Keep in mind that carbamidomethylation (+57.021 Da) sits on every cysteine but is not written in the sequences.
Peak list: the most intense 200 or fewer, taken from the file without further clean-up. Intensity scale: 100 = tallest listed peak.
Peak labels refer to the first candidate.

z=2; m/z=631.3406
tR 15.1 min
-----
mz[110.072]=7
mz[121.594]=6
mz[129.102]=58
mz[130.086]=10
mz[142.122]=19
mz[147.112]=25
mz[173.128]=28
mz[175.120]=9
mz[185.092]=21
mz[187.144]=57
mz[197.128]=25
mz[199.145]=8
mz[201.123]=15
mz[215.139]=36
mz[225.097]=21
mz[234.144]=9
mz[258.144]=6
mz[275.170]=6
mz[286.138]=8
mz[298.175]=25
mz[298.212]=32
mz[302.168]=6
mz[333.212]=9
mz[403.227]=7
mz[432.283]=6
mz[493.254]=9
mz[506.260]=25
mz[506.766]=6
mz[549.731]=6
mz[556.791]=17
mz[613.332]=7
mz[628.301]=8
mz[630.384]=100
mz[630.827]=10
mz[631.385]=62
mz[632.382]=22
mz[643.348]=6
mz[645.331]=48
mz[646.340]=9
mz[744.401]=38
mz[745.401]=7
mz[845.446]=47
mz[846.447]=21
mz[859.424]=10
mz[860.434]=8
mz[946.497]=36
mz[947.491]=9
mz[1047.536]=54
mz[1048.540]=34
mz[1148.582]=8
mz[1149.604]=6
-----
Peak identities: 147.112 -> y1, 275.170 -> y2, 403.227 -> y3, 645.331 -> y5, 744.401 -> y6, 845.446 -> y7, 946.497 -> y8, 1047.536 -> y9, 1148.582 -> y10, 215.139 -> b2, 129.102 -> y1-H2O, 130.086 -> y1-NH3, 258.144 -> y2-NH3, 628.301 -> y5-NH3, 197.128 -> b2-H2O, 298.175 -> b3-H2O, 187.144 -> a2, 173.128 -> int(TV-CO), 201.123 -> int(TV), 302.168 -> int(TTV), 646.340 -> y5 13C, 745.401 -> y6 13C, 846.447 -> y7 13C, 1048.540 -> y9 13C
Candidate: ITTTTVNQQQK
Confidence in the match: almost certain, 99%
Lower-ranked matches: none close
Molecular formula: C52H92N16O20; Monoisotopic mass: 1260.6674 Da; Precursor mass error: -0.6 ppm; Share of listed intensity explained: 57%; Cleavages seen: 9 of 10; Species: Nasonia vitripennis; Neutral mass: 1260.667 Da

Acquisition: The sample was prepared from Nasonia vitripennis. Peptides were produced with trypsin as the protease. Instrument | Q Exactive HF.